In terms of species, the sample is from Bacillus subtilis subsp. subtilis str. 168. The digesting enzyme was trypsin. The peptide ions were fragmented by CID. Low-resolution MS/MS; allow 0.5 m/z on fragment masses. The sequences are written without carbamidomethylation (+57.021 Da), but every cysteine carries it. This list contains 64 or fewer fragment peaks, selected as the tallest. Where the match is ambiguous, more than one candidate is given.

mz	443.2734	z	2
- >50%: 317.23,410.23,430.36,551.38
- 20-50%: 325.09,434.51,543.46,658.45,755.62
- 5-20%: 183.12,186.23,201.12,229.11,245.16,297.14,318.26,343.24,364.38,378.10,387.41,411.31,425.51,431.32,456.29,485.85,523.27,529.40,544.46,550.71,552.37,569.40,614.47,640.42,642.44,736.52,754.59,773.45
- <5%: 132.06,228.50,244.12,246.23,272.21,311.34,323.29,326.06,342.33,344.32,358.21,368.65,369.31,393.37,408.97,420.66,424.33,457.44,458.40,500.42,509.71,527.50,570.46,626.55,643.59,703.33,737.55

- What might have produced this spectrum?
  ENVIIGKL 0.99

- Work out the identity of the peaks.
  317.23 is y3 +GKL, 430.36 is y4 +I, 543.46 is y5 +I, 642.44 is y6 +V, 244.12 is b2 +EN, 343.24 is b3 +V, 456.29 is b4 +I, 569.40 is b5 +I, 626.55 is b6 +G, 754.59 is b7 +K, 325.09 is b3-H2O, 551.38 is b5-H2O, 736.52 is b7-H2O, 434.51 is p-H2O^2+, 431.32 is y4 isotope, 544.46 is y5 isotope, 570.46 is b5 isotope, 643.59 is y6 isotope

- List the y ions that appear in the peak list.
  y3, y4, y5 and y6.

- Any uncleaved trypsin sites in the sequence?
  1, C-terminal to K7.

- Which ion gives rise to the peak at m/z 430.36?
  m/z: 430.36 | Ion: y4 | Description: the last 4 residues (IGKL), charge 1+